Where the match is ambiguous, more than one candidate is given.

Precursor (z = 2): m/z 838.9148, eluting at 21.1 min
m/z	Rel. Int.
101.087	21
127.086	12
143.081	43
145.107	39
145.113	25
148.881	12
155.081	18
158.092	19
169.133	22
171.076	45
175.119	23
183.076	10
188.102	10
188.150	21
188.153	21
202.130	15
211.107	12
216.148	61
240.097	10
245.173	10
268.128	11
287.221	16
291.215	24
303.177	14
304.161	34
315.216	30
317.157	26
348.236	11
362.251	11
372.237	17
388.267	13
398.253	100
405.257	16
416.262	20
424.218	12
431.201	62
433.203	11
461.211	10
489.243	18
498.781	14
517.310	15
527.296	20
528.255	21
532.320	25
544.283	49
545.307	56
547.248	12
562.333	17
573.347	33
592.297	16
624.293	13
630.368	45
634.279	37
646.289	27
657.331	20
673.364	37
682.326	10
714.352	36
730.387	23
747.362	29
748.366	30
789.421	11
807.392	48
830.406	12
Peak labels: tag ion = 145.11; y1-NH3 = 158.09; y1 = 175.12; a1 = 188.15; b1 = 216.15; a2 = 287.22; y2 = 304.16; b2 = 315.22; a3 = 388.27; b3-H2O = 398.25; b3 = 416.26; y3 = 433.20; a4 = 517.31; b4-H2O = 527.30; b4 = 545.31; y4 = 547.25; y5 = 634.28; b5 = 673.36; b6 = 730.39; y6 = 747.36; parent-NH3 2+ = 830.41
Peptide: (+144.10)-AVTEQGAELSNEER
Confidence in the match: 99%
Not ruled out: -
Explained intensity: 40%
Cleavages seen: 12 of 13
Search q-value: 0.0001
Species: Homo sapiens

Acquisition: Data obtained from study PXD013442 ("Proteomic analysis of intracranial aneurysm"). This one is from Homo sapiens. Experimental condition: material: brain vessel tissue; groups in itraq mix: control and three intracranial aneurysm subgroups (pooled). Digestion: trypsin. Instrument and fragmentation method: LTQ Orbitrap, HCD.